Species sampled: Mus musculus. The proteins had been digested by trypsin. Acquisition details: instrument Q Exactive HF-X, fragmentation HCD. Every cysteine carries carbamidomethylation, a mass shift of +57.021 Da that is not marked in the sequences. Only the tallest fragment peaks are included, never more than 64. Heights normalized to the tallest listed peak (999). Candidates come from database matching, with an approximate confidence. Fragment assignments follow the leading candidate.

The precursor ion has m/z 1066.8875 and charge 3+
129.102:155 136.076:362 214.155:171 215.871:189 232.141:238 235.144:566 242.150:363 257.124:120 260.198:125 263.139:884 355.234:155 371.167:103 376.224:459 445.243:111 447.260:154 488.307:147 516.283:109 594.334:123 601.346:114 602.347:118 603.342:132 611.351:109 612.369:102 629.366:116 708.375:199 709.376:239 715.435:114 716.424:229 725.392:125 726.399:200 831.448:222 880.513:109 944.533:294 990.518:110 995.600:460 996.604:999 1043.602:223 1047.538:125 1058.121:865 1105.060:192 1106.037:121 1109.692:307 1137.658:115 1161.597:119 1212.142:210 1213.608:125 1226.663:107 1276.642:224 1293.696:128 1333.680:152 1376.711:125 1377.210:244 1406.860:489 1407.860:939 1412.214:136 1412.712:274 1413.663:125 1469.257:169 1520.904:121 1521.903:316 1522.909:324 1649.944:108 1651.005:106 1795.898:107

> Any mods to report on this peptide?
The answer is no.

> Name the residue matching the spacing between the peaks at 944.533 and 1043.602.
Gap: 99.069 | Match: valine (V) | Residue mass: 99.068

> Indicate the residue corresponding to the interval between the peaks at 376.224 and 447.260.
The two peaks differ by 71.036; this matches alanine (A), residue mass 71.037.

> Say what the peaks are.
263.139 → b2
235.144 → a2
376.224 → b3
136.076 → immonium Y
944.533 → y8
1412.712 → y25^2 M+1
1377.210 → y24^2 M+1
716.424 → y6
1276.642 → b12
1043.602 → y9
831.448 → y7
1105.060 → y19^2
129.102 → y1-H2O
447.260 → b4
488.307 → y4
1412.214 → y25^2
603.342 → y5
1293.696 → y11
1047.538 → y18^2
260.198 → y2
1376.711 → y24^2
1161.597 → y20^2
629.366 → b6-H2O
990.518 → y17^2
516.283 → b5-H2O

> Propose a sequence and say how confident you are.
VYLASLETLDNGKPFQESYVLDLDEVIK (0.99)
Probable co-eluting peptide: QIIQQNPSLLPALLQQIGR (2+), giving y2 232.141, b2 242.150, b3 355.234, y5 601.346, b5 611.351, b6 725.392, y9 995.600